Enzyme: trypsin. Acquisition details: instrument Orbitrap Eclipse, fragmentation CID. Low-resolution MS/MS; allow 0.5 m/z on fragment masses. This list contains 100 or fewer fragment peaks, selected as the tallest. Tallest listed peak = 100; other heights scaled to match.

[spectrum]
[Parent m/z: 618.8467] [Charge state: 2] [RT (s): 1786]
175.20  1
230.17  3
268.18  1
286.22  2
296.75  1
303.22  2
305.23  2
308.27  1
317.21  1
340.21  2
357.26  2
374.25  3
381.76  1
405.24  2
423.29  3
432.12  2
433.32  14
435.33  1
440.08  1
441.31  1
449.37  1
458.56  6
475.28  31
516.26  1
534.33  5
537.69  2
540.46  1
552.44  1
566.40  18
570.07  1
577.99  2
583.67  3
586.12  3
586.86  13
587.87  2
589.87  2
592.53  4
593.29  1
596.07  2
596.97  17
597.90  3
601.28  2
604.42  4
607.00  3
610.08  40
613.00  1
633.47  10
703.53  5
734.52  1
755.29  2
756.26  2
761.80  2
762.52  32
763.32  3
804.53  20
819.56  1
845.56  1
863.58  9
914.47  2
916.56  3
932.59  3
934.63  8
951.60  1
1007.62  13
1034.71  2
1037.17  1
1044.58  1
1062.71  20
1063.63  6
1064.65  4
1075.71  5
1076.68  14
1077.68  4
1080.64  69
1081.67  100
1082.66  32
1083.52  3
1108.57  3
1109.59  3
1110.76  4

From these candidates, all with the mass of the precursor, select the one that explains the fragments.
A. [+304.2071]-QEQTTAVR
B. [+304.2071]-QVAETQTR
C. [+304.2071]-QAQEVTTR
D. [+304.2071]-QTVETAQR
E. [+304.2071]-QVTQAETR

Answer: D
The b and y ion matches total 4 for A, 5 for B, 6 for C, 14 for D and 8 for E.

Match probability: 0.99
Peak identities: 374.25: y3; 475.28: y4; 604.42: y5; 703.53: y6; 804.53: y7; 433.32: b1; 534.33: b2; 633.47: b3; 762.52: b4; 863.58: b5; 934.63: b6; 1062.71: b7; 286.22: y2-NH3; 916.56: b6-H2O; 610.08: precursor-H2O^2+; 1063.63: b7 13C